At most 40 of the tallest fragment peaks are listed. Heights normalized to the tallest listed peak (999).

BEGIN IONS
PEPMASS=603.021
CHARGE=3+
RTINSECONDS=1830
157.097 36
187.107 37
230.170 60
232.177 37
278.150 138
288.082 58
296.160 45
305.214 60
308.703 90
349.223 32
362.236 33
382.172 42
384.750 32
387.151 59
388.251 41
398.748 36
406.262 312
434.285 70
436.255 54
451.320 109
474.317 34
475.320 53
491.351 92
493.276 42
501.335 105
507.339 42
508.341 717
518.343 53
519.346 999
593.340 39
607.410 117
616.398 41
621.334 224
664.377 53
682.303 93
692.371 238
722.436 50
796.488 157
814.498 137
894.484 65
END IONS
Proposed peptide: (+304.21)-TLPPTVGDDVGK(+304.21), 99%
Share of listed intensity explained: 70%; Protein: Cleavage and polyadenylation specificity factor subunit 6 (CPSF6, Q16630); Protein positions: 55-66; Observed mass: 1806.041 Da; Specificity: one end was not made by the enzyme
Ion assignments:
519.346  b2
508.341  y2
406.262  b1
796.488  b5-H2O
278.150  PPT-H2O internal
814.498  b5
607.410  y3
451.320  y1
501.335  b2-H2O
491.351  a2
894.484  y6
305.214  whole tag
387.151  VGDD internal
288.082  GDD internal
722.436  y4
296.160  PPT internal
616.398  b3
157.097  VG internal

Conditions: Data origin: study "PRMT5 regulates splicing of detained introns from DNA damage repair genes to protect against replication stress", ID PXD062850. Derived from Homo sapiens. Urea lysis, reduction and alkylation, chloroform-methanol precipitation, LysC/trypsin digestion, TMT labelling, basic pH reversed-phase fractionation (96 concatenated to 24, 12 analysed), LC-MS/MS on Orbitrap Eclipse. Sample details: material: Merkel cell carcinoma cells. Protein cleavage by trypsin. Fragmentation was carried out by HCD, with Orbitrap Eclipse as the instrument.